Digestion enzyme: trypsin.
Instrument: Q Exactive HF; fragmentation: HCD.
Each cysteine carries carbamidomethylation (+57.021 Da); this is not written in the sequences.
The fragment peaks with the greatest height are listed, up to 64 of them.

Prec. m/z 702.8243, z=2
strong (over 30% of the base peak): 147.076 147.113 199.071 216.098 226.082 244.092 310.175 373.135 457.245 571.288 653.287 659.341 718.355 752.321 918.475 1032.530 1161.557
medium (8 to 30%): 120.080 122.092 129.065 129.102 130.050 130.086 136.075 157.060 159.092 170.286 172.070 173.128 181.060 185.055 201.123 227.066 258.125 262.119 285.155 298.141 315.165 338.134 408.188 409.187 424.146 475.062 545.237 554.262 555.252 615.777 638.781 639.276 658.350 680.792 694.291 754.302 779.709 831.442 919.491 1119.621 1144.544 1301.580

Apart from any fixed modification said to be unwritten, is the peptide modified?
No, nothing to report.

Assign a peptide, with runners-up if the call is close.
NEENSIFNFYK
Assignment confidence: near certain
Lower-ranked matches: none in contention

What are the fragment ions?
718.36 [y5]; 216.10 [a2]; 244.09 [b2]; 226.08 [b2-H2O]; 571.29 [y4]; 310.18 [y2]; 918.48 [y7]; 457.25 [y3]; 373.14 [b3]; 147.11 [y1]; 1161.56 [y9]; 262.12 [int. FN]; 409.19 [int. FNF]; 831.44 [y6]; 129.10 [y1-H2O]; 201.12 [int. SI]; 130.09 [y1-NH3]; 136.08 [Y immonium]; 227.07 [b2-NH3]; 120.08 [F immonium]; 315.17 [int. NSI]; 173.13 [int. SI-CO]; 554.26 [y4-NH3]

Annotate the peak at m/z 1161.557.
The peak at m/z 1161.557 comes from y9, that is, the last 9 residues (ENSIFNFYK), charge 1+.

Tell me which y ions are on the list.
y1, y2, y3, y4, y5, y6, y7 and y9.